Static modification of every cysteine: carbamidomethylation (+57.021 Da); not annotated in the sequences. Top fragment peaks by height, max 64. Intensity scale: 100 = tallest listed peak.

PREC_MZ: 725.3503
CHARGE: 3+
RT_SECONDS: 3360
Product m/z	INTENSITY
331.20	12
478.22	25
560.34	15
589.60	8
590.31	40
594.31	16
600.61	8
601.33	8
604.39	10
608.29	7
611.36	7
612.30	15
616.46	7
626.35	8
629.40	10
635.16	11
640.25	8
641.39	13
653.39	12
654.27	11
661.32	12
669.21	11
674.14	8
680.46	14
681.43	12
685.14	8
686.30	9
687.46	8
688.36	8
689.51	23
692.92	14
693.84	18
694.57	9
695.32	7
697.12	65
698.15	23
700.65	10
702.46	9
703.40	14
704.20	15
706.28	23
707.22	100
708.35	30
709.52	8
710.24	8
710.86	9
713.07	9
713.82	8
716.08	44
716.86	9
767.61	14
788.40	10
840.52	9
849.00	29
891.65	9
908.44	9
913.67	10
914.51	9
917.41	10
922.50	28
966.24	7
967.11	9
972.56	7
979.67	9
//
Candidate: EHLTNLLECFEFYFPSK (highly likely, 90%)
PTMs: only the fixed ones
Matched intensity: 18%
Bonds covered: 5 of 16
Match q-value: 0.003
Peptide ends: one end was not made by the enzyme
Fragment annotation:
* 331.20 = y3
* 478.22 = y4
* 641.39 = y5
* 788.40 = y6
* 917.41 = y7
* 629.40 = b10^2+
* 693.84 = b11^2+
* 767.61 = b12^2+
* 849.00 = b13^2+
* 922.50 = b14^2+

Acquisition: Recorded for this sample: run type: standard; material: synthetic tryptic peptide pool. How were the spectra acquired? On Orbitrap Fusion ETD, using CID. Fragment tolerance: 0.5 m/z. No biological sample was used; the peptides were synthesised.